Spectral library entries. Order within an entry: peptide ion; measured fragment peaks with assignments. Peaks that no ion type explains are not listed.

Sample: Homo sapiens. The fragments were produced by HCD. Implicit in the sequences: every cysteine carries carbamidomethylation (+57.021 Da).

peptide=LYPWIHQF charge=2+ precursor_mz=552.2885
mz[110.071] = 10.2 "imm H"
mz[120.081] = 6.7 "imm F"
mz[136.076] = 100.0 "imm Y"
mz[166.086] = 5.4 "y1"
mz[249.160] = 93.2 "a2"
mz[251.150] = 11.8 "internal IH"
mz[256.145] = 12.6 "internal PW-CO"
mz[266.125] = 32.2 "internal HQ"
mz[276.134] = 23.2 "y2-H2O"
mz[277.118] = 10.7 "y2-NH3"
mz[284.139] = 38.7 "internal PW"
mz[294.145] = 8.4 "y2"
mz[397.225] = 9.2 "internal PWI"
mz[405.702] = 6.7 "y6-NH3++"
mz[414.216] = 64.4 "y6++"
mz[431.204] = 54.6 "y3"
mz[534.284] = 32.4 "internal PWIH"
mz[544.287] = 10.2 "y4"
mz[662.345] = 12.2 "internal PWIHQ"
mz[827.421] = 56.5 "y6"
Estimated confidence: 0.99

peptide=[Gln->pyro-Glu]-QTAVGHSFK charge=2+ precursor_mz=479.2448
mz[110.072] = 10.7 "imm H"
mz[120.081] = 3.5 "imm F"
mz[129.103] = 17.5 "y1-H2O"
mz[130.087] = 10.6 "y1-NH3"
mz[143.118] = 10.4 "internal AV-CO"
mz[147.113] = 16.0 "y1"
mz[167.093] = 4.6 "internal GH-CO"
mz[171.113] = 3.0 "internal AV"
mz[185.093] = 5.7 "a2"
mz[195.090] = 7.0 "internal GH"
mz[264.110] = 5.0 "internal GHS-H2O"
mz[266.115] = 8.5 "b3-H2O"
mz[282.121] = 10.2 "internal GHS"
mz[284.125] = 5.1 "b3"
mz[288.151] = 5.6 "y5++"
mz[294.183] = 10.8 "y2"
mz[337.685] = 13.1 "y6++"
mz[355.199] = 19.2 "a4"
mz[373.205] = 7.0 "y7++"
mz[381.216] = 27.3 "y3"
mz[383.190] = 5.9 "b4"
mz[429.189] = 4.4 "internal GHSF"
mz[470.239] = 10.0 "precursor-H2O++"
mz[500.265] = 3.9 "y4-H2O"
mz[518.274] = 13.0 "y4"
mz[549.279] = 5.8 "a6"
mz[557.285] = 8.4 "y5-H2O"
mz[575.295] = 100.0 "y5"
mz[577.278] = 9.4 "b6"
mz[646.294] = 5.7 "b7-H2O"
mz[656.354] = 3.3 "y6-H2O"
mz[664.309] = 8.3 "b7"
mz[674.364] = 20.9 "y6"
mz[745.401] = 9.6 "y7"
mz[793.363] = 5.4 "b8-H2O"
mz[811.373] = 2.8 "b8"
Estimated confidence: 0.99

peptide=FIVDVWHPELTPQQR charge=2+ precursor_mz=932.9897
mz[110.072] = 21.0 "imm H"
mz[120.081] = 16.8 "imm F"
mz[159.091] = 2.6 "imm W"
mz[175.119] = 13.3 "y1"
mz[197.128] = 2.6 "internal LT-H2O"
mz[215.139] = 2.2 "internal LT"
mz[226.118] = 5.2 "internal PQ"
mz[227.103] = 5.4 "internal PE"
mz[233.165] = 21.1 "a2"
mz[235.118] = 5.1 "internal HP"
mz[261.159] = 16.3 "b2"
mz[296.151] = 2.0 "internal WH-CO"
mz[314.171] = 4.7 "internal VDV"
mz[324.145] = 11.0 "internal WH"
mz[328.186] = 4.4 "internal IVD"
mz[360.227] = 4.2 "b3"
mz[475.256] = 26.4 "b4"
mz[511.260] = 6.4 "y4-NH3"
mz[528.290] = 13.6 "y4"
mz[544.288] = 5.2 "y9-H2O++"
mz[553.289] = 8.2 "y9++"
mz[574.325] = 10.5 "b5"
mz[629.335] = 7.8 "y5"
mz[742.418] = 7.3 "y6"
mz[760.398] = 5.0 "b6"
mz[802.912] = 4.9 "y13++"
mz[854.434] = 2.5 "y7-NH3"
mz[869.462] = 5.9 "a7"
mz[871.460] = 6.1 "y7"
mz[897.456] = 9.7 "b7"
mz[924.483] = 4.6 "precursor-NH3++"
mz[951.482] = 2.1 "y8-NH3"
mz[968.515] = 100.0 "y8"
mz[1105.572] = 29.7 "y9"
mz[1291.644] = 16.3 "y10"
mz[1604.793] = 2.2 "y13"
Estimated confidence: 0.99